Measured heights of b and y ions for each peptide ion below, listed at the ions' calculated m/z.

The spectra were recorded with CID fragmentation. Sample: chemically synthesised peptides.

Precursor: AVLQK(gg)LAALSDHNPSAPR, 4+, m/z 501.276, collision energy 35
171.113	6	b2
260.137	2	y7³⁺
264.150	4	y5²⁺
272.172	2	y2
284.197	5	b3
327.700	2	b5²⁺
343.209	5	y3
365.184	10	y10³⁺
384.242	7	b6²⁺
388.863	7	y11³⁺
389.701	3	y7²⁺
412.255	17	b4
419.761	28	b7²⁺
430.241	3	y4
447.215	19	y8²⁺
450.237	5	y13³⁺
454.589	7	b12³⁺
455.279	19	b8²⁺
490.731	71	y9²⁺
492.604	8	b13³⁺
511.821	11	b9²⁺
524.955	1	b14³⁺
527.294	4	y5
530.950	10	y14³⁺
547.273	39	y10²⁺
553.965	6	b15³⁺
555.338	19	b10²⁺
573.636	33	y15³⁺
577.644	2	b16³⁺
582.791	89	y11²⁺
609.995	11	b17³⁺
611.331	100	y16³⁺
618.310	29	y12²⁺
641.337	3	y6
644.353	3	y17³⁺
654.393	4	b5
674.852	3	y13²⁺
681.380	1	b12²⁺
738.402	8	b13²⁺
767.477	5	b6
838.515	5	b7
909.552	5	b8

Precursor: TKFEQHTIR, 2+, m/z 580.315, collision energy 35
175.119	3	y1
230.150	17	b2
288.203	6	y2
377.218	10	b3
389.251	13	y3
465.743	27	y7²⁺
506.261	8	b4
526.310	22	y4
529.791	7	y8²⁺
634.320	3	b5
654.368	26	y5
771.378	9	b6
783.411	38	y6
872.426	4	b7
930.479	100	y7
985.510	9	b8

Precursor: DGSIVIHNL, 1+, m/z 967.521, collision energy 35
373.172	2	b4
383.204	59	y3
472.240	11	b5
496.288	30	y4
585.324	9	b6
595.356	18	y5
708.440	5	y6
722.383	100	b7
795.472	6	y7
836.426	93	b8
852.494	57	y8

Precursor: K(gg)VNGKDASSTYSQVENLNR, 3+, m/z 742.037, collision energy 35
289.162	22	y2
321.190	1	b5²⁺
342.214	6	b2
372.704	4	y6²⁺
378.704	4	b6²⁺
402.246	13	y3
414.222	3	b7²⁺
456.257	5	b3
457.738	4	b8²⁺
480.249	7	y8²⁺
501.254	4	b9²⁺
513.278	4	b4
516.289	53	y4
551.778	16	b10²⁺
561.781	14	y9²⁺
612.304	21	y10²⁺
633.310	63	b11²⁺
641.373	6	b5
645.331	100	y5
655.820	11	y11²⁺
676.826	29	b12²⁺
699.336	19	y12²⁺
756.400	6	b6
790.389	87	b14²⁺
792.368	7	y14²⁺
827.437	8	b7
854.910	45	b15²⁺
856.416	8	y15²⁺
872.458	23	y7
884.927	4	y16²⁺
911.932	14	b16²⁺
914.469	9	b8
941.948	19	y17²⁺
959.490	70	y8
968.474	71	b17²⁺
991.482	37	y18²⁺
1001.501	6	b9
1025.495	23	b18²⁺
1102.549	9	b10
1122.554	14	y9
1223.601	5	y10
1265.612	5	b11
1310.634	2	y11
1352.644	2	b12

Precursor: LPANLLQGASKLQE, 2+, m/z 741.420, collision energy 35
276.119	7	y2
282.181	2	b3
389.203	5	y3
396.224	12	b4
509.308	20	b5
517.298	10	y4
547.322	7	b11²⁺
604.330	37	y5
622.392	13	b6
636.351	3	y12²⁺
667.893	100	b13²⁺
675.367	16	y6
684.878	23	y13²⁺
732.389	42	y7
750.451	13	b7
807.472	4	b8
860.447	16	y8
878.509	24	b9
965.541	10	b10
973.531	33	y9
1086.615	7	y10
1093.636	28	b11
1200.658	7	y11
1206.720	44	b12
1271.695	6	y12
1334.779	2	b13
1368.748	1	y13

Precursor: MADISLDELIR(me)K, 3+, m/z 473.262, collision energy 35
203.085	9	b2
272.202	1	y4²⁺
318.112	4	b3
336.724	3	y5²⁺
394.237	1	y6²⁺
430.314	1	y3
431.196	1	b4
450.779	2	y7²⁺
608.351	90	y10²⁺
636.337	1	b11²⁺
643.869	100	y11²⁺
672.440	2	y5

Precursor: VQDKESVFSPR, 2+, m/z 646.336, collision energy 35
228.134	14	b2
272.172	12	y2
303.174	1	y5²⁺
343.161	16	b3
344.169	2	b6²⁺
359.204	29	y3
467.237	2	b8²⁺
471.256	10	b4
475.259	21	y8²⁺
506.272	49	y4
532.772	46	y9²⁺
559.280	6	b10²⁺
596.801	22	y10²⁺
600.299	31	b5
605.341	22	y5
687.331	6	b6
692.373	91	y6
786.399	18	b7
821.415	100	y7
933.468	16	b8
949.510	35	y8
1020.500	10	b9
1064.537	95	y9
1117.552	2	b10

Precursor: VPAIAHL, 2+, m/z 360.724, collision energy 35
197.128	7	b2
268.166	1	b3
295.176	4	b6²⁺
311.190	100	y6²⁺
340.198	3	y3
453.282	3	y4
524.319	20	y5
589.346	2	b6
621.372	10	y6

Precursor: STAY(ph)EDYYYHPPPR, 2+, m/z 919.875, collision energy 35
369.224	9	y3
465.235	1	y7²⁺
466.277	100	y4
503.154	4	b4
546.767	2	y8²⁺
603.336	34	y5
604.280	6	y9²⁺
632.196	4	b5
668.801	4	y10²⁺
687.240	1	b10²⁺
747.223	11	b6
766.399	19	y6
784.292	2	b12²⁺
790.316	8	y11²⁺
825.835	12	y12²⁺
832.819	1	b13²⁺
876.359	8	y13²⁺
910.287	28	b7
929.463	26	y7
1073.350	5	b8
1092.526	29	y8
1207.553	15	y9
1236.413	5	b9
1336.596	10	y10
1373.472	78	b10
1470.525	8	b11
1567.578	1	b12
1579.625	2	y11
1650.662	1	y12
1664.630	1	b13

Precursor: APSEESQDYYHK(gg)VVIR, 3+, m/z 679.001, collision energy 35
256.129	1	b3
288.203	1	y2
385.172	2	b4
387.271	4	y3
433.272	9	y6²⁺
486.340	8	y4
514.214	8	b5
596.335	20	y8²⁺
601.246	3	b6
653.849	10	y9²⁺
654.262	5	b11²⁺
717.878	8	y10²⁺
728.478	8	y5
729.305	2	b7
761.394	48	y11²⁺
775.331	3	b12²⁺
824.866	2	b13²⁺
825.915	18	y12²⁺
844.332	5	b8
865.537	5	y6
874.400	4	b14²⁺
890.437	21	y13²⁺
930.942	3	b15²⁺
933.953	100	y14²⁺
982.479	2	y15²⁺
1007.395	2	b9
1028.600	1	y7
1170.459	1	b10
1191.663	1	y8

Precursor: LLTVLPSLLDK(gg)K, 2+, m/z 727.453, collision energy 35
227.175	2	b2
328.223	3	b3
389.251	9	y2
409.243	22	y6²⁺
427.292	8	b4
457.769	4	y7²⁺
504.278	4	y3
514.311	4	y8²⁺
540.376	13	b5
614.369	17	y10²⁺
617.362	5	y4
637.428	2	b6
670.911	5	y11²⁺
817.478	3	y6
837.544	2	b8
914.531	100	y7
950.628	1	b9
1027.615	24	y8
1065.655	5	b10
1126.683	5	y9
1227.731	4	y10
1307.793	2	b11